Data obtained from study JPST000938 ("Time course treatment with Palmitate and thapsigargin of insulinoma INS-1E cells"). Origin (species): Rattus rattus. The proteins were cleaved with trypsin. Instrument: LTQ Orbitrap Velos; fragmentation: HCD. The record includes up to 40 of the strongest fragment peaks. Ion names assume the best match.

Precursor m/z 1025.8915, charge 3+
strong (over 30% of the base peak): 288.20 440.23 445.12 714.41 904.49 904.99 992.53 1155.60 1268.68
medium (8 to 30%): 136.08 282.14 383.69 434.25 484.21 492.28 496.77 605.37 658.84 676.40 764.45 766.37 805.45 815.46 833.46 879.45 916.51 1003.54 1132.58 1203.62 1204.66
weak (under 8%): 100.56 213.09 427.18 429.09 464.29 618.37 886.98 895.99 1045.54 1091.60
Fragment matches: 136.08 [Imm-Y]; 282.14 [internal PPS]; 288.20 [y2]; 434.25 [b1]; 492.28 [internal PPSPL]; 605.37 [internal PPSPLL]; 714.41 [y6]; 766.37 [b4]; 815.46 [y7]; 879.45 [b5]; 904.49 [y17 2+]; 904.99 [y17 2+ iso1]; 916.51 [y8]; 992.53 [b6]; 1003.54 [y9]; 1091.60 [b7-CH4SO]; 1132.58 [y10]; 1155.60 [b7]; 1203.62 [y11]; 1268.68 [b8]
Possible identities: {"(+304.21)-EGM(+15.99)QLIYLPPSPLLAESTTPITDIR": "99%"}
Elemental formula: C131[13C]7H227N32[15N]O43S
Calculated monoisotopic mass: 3074.6516 Da
Bonds covered: 13 of 24
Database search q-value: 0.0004
Measured neutral mass: 3074.653 Da